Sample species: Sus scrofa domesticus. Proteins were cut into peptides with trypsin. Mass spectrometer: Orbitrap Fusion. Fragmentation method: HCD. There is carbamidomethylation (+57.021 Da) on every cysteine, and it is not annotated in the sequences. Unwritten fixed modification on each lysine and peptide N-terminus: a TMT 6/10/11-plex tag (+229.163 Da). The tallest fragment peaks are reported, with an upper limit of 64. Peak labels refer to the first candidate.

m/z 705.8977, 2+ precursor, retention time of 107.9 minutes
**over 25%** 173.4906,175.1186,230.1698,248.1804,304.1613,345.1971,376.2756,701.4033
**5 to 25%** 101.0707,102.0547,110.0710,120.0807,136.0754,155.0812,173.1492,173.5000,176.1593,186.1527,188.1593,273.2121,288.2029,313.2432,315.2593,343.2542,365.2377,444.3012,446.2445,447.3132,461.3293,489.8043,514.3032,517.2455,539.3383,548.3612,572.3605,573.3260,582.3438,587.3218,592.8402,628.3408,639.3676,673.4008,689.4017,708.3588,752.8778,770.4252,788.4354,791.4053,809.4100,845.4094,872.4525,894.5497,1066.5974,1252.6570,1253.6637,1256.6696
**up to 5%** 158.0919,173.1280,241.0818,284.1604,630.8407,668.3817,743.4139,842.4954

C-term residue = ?
K = lysine.

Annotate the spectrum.
376.28: y1 | 539.34: y2 | 668.38: y3 | 894.55: y5 | 1066.60: y7 | 345.20: b1 | 517.25: b3 | 743.41: b5 | 872.45: b6 | 102.05: immonium E | 136.08: immonium Y | 230.17: intact tag

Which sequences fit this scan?
N(deam)GDILEYK, high, 99%

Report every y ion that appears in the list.
y1, y2, y3, y5 and y7.

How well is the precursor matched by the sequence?
Error in ppm: 0.0 (calculated m/z 705.8977).

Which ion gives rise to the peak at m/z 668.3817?
The peak at m/z 668.3817 is y3: the last 3 residues (EYK), charge 1+.

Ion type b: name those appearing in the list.
b1, b3, b5 and b6.